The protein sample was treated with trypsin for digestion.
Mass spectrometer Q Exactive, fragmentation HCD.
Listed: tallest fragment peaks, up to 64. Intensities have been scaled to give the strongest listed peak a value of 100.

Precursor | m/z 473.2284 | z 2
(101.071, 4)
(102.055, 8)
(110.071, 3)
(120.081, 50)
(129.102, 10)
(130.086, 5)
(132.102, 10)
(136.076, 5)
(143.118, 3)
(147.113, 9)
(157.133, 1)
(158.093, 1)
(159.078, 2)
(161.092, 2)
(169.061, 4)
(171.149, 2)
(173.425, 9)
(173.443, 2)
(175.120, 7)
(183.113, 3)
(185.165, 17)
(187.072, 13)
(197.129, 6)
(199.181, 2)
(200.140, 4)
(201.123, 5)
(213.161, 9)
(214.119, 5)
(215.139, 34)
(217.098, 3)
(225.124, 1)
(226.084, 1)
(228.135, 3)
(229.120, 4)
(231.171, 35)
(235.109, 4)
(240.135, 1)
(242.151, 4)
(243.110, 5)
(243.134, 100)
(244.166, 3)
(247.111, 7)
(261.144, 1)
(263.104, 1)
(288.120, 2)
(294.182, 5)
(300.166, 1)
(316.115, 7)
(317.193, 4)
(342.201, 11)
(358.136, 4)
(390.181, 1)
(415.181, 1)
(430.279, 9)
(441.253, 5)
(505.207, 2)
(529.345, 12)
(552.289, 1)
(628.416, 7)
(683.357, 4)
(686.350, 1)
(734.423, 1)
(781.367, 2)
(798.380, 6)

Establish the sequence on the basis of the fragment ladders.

Given a precursor m/z of 473.2284 and a charge of 2+, the neutral mass equals 944.442 Da.

y series from the C-terminal end, starting value H2O + H+ (19.018):
y1 147.113: +128.095 = K
y2 294.182: +147.069 = F
y3 441.253: +147.071 = F
y5 683.357: +242.104 = tentatively N + Q, order unknown
y6 798.380: +115.023 = D
Intact peptide (MH+) less the final y ion: 147.07 = F

b series read N-terminus first; origin at a proton (1.007):
b2 263.104: +262.097 = tentatively D + F, or M + M, order unknown
b4 505.207: +242.103 = tentatively N + Q, order unknown
How far from the last b ion to MH+ minus water? 422.23 = residues left unassigned

Combined: FD<242.103>FFK. These steps give only the mass of each gap.

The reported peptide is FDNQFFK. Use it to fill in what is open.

NQ weighs 242.102, for the gap of 242.103.
Its calculated mass is 944.439 Da, and the precursor gives 944.442.

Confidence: 0.98
Peak annotations: 147.113 is y(1)+; 294.182 is y(2)+; 441.253 is y(3)+; 683.357 is y(5)+; 798.380 is y(6)+; 263.104 is b(2)+; 505.207 is b(4)+; 129.102 is y(1)-H2O+; 130.086 is y(1)-NH3+; 552.289 is y(4)-NH3+; 235.109 is a(2)+; 101.071 is immonium Q; 120.081 is immonium F